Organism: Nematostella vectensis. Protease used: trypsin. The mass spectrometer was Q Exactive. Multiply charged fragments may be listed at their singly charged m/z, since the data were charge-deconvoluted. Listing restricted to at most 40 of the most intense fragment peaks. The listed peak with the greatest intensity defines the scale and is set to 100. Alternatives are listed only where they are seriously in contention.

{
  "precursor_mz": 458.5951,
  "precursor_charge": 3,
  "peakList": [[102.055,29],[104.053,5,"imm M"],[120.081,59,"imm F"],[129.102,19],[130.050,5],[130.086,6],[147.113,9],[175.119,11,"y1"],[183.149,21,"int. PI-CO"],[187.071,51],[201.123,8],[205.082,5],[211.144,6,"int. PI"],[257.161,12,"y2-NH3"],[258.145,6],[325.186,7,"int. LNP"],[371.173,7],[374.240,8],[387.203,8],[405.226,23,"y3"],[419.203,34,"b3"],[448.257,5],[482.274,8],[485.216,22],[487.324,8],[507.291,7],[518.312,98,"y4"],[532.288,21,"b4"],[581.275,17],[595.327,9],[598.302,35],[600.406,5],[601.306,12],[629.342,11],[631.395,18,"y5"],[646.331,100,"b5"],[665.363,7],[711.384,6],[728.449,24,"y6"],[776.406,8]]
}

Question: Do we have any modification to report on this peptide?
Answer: No, nothing to report.

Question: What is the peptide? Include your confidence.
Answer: RFDLNPILMVR 99%

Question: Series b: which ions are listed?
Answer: b3, b4 and b5.

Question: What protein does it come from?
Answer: endopeptidase La (NEMVEDRAFT_v1g136650, A7SXE9), residues 147 to 157.